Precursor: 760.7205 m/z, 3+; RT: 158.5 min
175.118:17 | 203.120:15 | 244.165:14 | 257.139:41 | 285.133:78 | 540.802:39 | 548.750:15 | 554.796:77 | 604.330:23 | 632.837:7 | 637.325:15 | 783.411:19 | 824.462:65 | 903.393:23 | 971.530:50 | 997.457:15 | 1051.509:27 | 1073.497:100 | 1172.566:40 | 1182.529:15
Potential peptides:
* TARPLGLDFHVGLADEEFHR: probable, 90%
Molecular formula: C102H154N30O30
Intensity explained: 75%
Backbone bonds with an ion: 7 of 19
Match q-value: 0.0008
Protein match: Carboxylesterase (estC, Q88NS7)
Location: 185-204
Precursor neutral mass: 2279.140 Da
Residues whose order the peaks leave open: T1-D8, A14-H19
Marked peaks: 175.12 y1 | 257.14 FH-28 internal | 285.13 FH internal | 554.80 b10^2 | 604.33 b11^2 | 632.84 b12^2 | 824.46 b8 | 903.39 y7 | 971.53 b9 | 1073.50 y9 | 1172.57 y10

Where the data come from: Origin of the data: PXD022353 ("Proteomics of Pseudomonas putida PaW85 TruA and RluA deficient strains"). The sample under study is from Pseudomonas putida KT2440. Cells grown in M9 glucose + casamino acids to mid-log (OD580 ~1.0); whole-cell proteome trypsin digested; label-free LC-MS/MS on Agilent 1200 nanoLC with LTQ Orbitrap XL; MaxQuant/Perseus quantification. Conditions of this sample: strain: PaW85 (KT2440 isogenic); material: whole cells; genotype: truA deletion; medium: M9 glucose + casamino acids; time: mid-log phase. Enzyme: trypsin. The mass spectrometer used for acquisition was LTQ Orbitrap XL.